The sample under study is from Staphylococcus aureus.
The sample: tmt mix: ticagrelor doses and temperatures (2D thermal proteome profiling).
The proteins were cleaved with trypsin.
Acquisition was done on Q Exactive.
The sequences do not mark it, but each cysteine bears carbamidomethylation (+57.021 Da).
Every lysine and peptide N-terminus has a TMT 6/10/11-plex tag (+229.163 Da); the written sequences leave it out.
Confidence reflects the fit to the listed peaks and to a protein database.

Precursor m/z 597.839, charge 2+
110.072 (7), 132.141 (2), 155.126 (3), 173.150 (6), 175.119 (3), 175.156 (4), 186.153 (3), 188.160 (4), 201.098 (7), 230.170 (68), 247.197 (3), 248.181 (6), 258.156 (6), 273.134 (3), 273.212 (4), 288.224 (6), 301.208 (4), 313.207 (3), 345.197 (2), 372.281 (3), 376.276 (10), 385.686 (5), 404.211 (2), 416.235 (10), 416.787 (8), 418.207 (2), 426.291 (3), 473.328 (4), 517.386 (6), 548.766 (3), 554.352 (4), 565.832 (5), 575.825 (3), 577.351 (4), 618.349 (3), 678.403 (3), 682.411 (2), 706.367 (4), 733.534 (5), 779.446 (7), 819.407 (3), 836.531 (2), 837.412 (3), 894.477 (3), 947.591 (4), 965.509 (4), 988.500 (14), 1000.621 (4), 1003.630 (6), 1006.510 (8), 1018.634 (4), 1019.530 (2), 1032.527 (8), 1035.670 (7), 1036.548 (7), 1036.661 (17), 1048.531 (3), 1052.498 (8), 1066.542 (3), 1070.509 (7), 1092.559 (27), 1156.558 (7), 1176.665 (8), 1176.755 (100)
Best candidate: ADTTSNK
Certainty: 90%
Not ruled out: none
Modified residues: only the fixed ones
Formula: C44[13C]8H89N11[15N]2O18
Explained intensity: 23%
Observed mass: 1193.663 Da
Peak labels: 376.276: y1, 577.351: y3, 678.403: y4, 779.446: y5, 894.477: y6, 301.208: b1, 416.235: b2, 819.407: b6, 273.212: a1, 230.170: whole tag